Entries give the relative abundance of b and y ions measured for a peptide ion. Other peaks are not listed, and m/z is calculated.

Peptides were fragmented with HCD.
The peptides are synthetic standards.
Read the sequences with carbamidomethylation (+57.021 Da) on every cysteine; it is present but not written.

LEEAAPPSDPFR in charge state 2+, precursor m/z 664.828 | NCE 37
<peaks>
- 419.240:1000 [y3]
- 815.405:788 [y7]
- 243.134:317 [b2]
- 718.352:211 [y6]
- 408.206:191 [y7^2+]
- 886.442:139 [y8]
- 372.177:118 [b3]
- 175.119:97 [y1]
- 957.479:90 [y9]
- 359.680:74 [y6^2+]
- 1086.521:72 [y10]
- 443.214:55 [b4]
- 621.299:35 [y5]
- 534.267:16 [y4]
- 322.187:9 [y2]
- 514.251:9 [b5]
- 1215.564:7 [y11]
</peaks>

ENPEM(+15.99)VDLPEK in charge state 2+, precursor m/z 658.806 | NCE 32
<peaks>
- 537.263:1000 [y9^2+]
- 373.208:653 [y3]
- 486.292:348 [y4]
- 847.423:214 [y7]
- 1073.518:203 [y9]
- 601.319:178 [y5]
- 700.388:158 [y6]
- 244.093:143 [b2]
- 976.466:126 [y8]
- 147.113:124 [y1]
- 276.155:63 [y2]
- 594.284:16 [y10^2+]
- 488.736:11 [y8^2+]
- 341.146:10 [b3]
- 470.188:7 [b4]
- 617.224:6 [b5]
- 944.403:4 [b8]
- 831.319:4 [b7]
- 1041.456:3 [b9]
- 716.292:3 [b6]
</peaks>

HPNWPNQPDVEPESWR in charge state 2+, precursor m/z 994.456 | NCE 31
<peaks>
- 235.119:1000 [b2]
- 1453.671:509 [y12]
- 1114.516:464 [y9]
- 674.326:380 [y5]
- 925.926:342 [y15^2+]
- 902.437:312 [y7]
- 1639.750:257 [y13]
- 1753.793:227 [y14]
- 820.379:212 [y13^2+]
- 727.339:204 [y12^2+]
- 535.241:152 [b4]
- 448.230:71 [y3]
- 175.119:67 [y1]
- 349.162:60 [b3]
- 803.368:58 [y6]
- 1242.575:49 [y10]
</peaks>

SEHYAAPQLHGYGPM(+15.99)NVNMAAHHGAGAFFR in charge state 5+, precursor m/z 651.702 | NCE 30
<peaks>
- 706.323:1000 [b13^2+]
- 693.828:772 [y13^2+]
- 725.373:308 [y7]
- 862.432:283 [y8]
- 571.286:207 [y11^2+]
- 828.367:207 [b15^2+]
- 636.806:191 [y12^2+]
- 659.278:179 [b6]
- 354.141:173 [b3]
- 885.389:154 [b16^2+]
- 431.720:111 [y8^2+]
- 800.383:109 [y15^2+]
- 500.249:99 [y9^2+]
- 588.241:93 [b5]
- 999.491:88 [y9]
- 535.768:77 [y10^2+]
- 743.362:76 [y14^2+]
- 517.204:71 [b4]
- 677.812:66 [b12^2+]
- 668.352:54 [y6]
- 997.474:53 [b9]
- 1070.528:53 [y10]
- 597.314:50 [y5]
- 596.281:49 [b11^2+]
- 634.295:45 [y18^3+]
- 884.390:42 [b8]
- 175.119:37 [y1]
- 552.581:35 [b15^3+]
- 1141.565:33 [y11]
- 503.569:29 [b14^3+]
- 754.849:17 [b14^2+]
- 322.187:16 [y2]
- 567.770:16 [b10^2+]
- 469.256:15 [y3]
- 615.287:14 [y17^3+]
- 442.698:13 [b8^2+]
- 499.241:13 [b9^2+]
- 590.595:11 [b16^3+]
</peaks>

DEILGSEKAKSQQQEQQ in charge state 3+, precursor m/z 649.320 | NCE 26
<peaks>
- 245.077:1000 [b2]
- 358.161:688 [b3]
- 794.900:649 [y14^2+]
- 738.358:576 [y13^2+]
- 147.076:554 [y1]
- 851.442:286 [y15^2+]
- 900.442:241 [b16^2+]
- 836.413:202 [b15^2+]
- 471.245:122 [b4]
- 275.135:96 [y2]
- 666.331:63 [y11^2+]
- 707.862:49 [b13^2+]
- 771.892:49 [b14^2+]
- 709.847:40 [y12^2+]
- 601.810:33 [y10^2+]
- 943.473:32 [b9]
- 404.178:28 [y3]
- 528.266:27 [b5]
- 875.385:25 [y7]
- 472.240:24 [b9^2+]
- 615.298:20 [b6]
- 660.295:20 [y5]
- 532.236:17 [y4]
- 1202.612:15 [y10]
- 643.833:15 [b12^2+]
- 1074.517:15 [y9]
- 1071.568:14 [b10]
- 1003.480:14 [y8]
- 744.341:10 [b7]
</peaks>

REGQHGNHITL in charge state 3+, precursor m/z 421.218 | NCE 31
<peaks>
- 458.710:1000 [b8^2+]
- 779.354:817 [b7]
- 390.181:475 [b7^2+]
- 233.150:439 [y2]
- 471.231:428 [b4]
- 132.102:199 [y1]
- 608.290:166 [b5]
- 665.311:154 [b6]
- 333.159:115 [b6^2+]
- 916.413:106 [b8]
- 304.649:65 [b5^2+]
- 343.172:63 [b3]
- 286.151:38 [b2]
- 515.252:37 [b9^2+]
</peaks>

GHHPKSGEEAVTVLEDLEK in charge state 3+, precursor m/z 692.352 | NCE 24
<peaks>
- 565.273:1000 [b11^2+]
- 946.509:958 [y8]
- 515.739:699 [b10^2+]
- 746.393:672 [y6]
- 195.088:479 [b2]
- 872.454:463 [y16^2+]
- 940.984:418 [y17^2+]
- 615.797:405 [b12^2+]
- 845.461:382 [y7]
- 665.331:264 [b13^2+]
- 633.309:261 [y5]
- 332.147:244 [b3]
- 1045.578:197 [y9]
- 721.873:176 [b14^2+]
- 147.113:169 [y1]
- 1030.470:109 [b10]
- 504.266:104 [y4]
- 480.220:102 [b9^2+]
- 1129.538:85 [b11]
- 1116.615:82 [y10]
- 843.908:72 [b16^2+]
- 959.433:64 [b9]
- 473.758:59 [y8^2+]
- 389.239:57 [y3]
- 900.450:55 [b17^2+]
- 964.971:52 [b18^2+]
- 786.394:47 [b15^2+]
- 830.390:45 [b8]
- 1245.657:39 [y11]
- 523.292:38 [y9^2+]
- 276.155:33 [y2]
</peaks>

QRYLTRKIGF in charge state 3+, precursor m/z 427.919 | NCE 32
<peaks>
- 166.086:1000 [y1]
- 473.783:978 [b7^2+]
- 558.835:873 [b9^2+]
- 223.108:370 [y2]
- 499.295:236 [y8^2+]
- 530.325:233 [b8^2+]
- 409.735:229 [b6^2+]
- 448.230:159 [b3]
- 721.436:144 [y6]
- 285.167:128 [b2]
- 561.314:122 [b4]
- 417.763:95 [y7^2+]
- 620.388:74 [y5]
- 464.287:59 [y4]
- 361.221:50 [y6^2+]
- 577.346:37 [y9^2+]
- 834.520:33 [y7]
- 818.463:31 [b6]
</peaks>